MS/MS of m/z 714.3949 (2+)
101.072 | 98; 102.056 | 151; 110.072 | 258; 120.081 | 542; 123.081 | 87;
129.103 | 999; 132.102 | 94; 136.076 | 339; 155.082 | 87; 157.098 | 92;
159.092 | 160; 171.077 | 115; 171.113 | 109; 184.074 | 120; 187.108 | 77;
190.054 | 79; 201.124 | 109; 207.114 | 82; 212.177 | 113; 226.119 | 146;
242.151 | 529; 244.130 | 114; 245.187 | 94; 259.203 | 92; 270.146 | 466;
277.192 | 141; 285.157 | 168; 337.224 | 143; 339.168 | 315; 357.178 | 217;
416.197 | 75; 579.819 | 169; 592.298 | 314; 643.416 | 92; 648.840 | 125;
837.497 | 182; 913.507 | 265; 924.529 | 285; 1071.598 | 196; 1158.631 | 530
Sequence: (+42.01)-AGVSFSGHRLELL, good
Chemical formula: C64H102N18O19
Backbone bonds with an ion: 8 of 12
Protein: Drebrin (Dbn1, Q9QXS6)
Organism: Mus musculus
Neutral mass: 1426.775 Da
Residues whose order the peaks leave open: A1-G2, G7-H8, R9-E11
Annotation:
y1+	132.102
y2+	245.187
y5+	643.416
y7+	837.497
y8+	924.529
y9+	1071.598
y10+	1158.631
y10++	579.819
b2+	171.077
b3+	270.146
b4+	357.178
b11++	592.298
b12++	648.840
b4-H2O+	339.168
a3+	242.151
internal-GV-CO	129.103
internal-GV	157.098
internal-VS	187.108
internal-GVS-H2O	226.119
internal-GVS	244.130
imm. E	102.056
imm. H	110.072
imm. F	120.081

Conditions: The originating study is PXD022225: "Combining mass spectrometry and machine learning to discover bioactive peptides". Sample organism: Mus musculus. The sample: material: brain; strain: C57BL/KS; genotype: Lepr db/+; health: lean control; time: age 15 weeks. Which protease was used? None; the peptides were measured undigested. The experiment used HCD for fragmentation.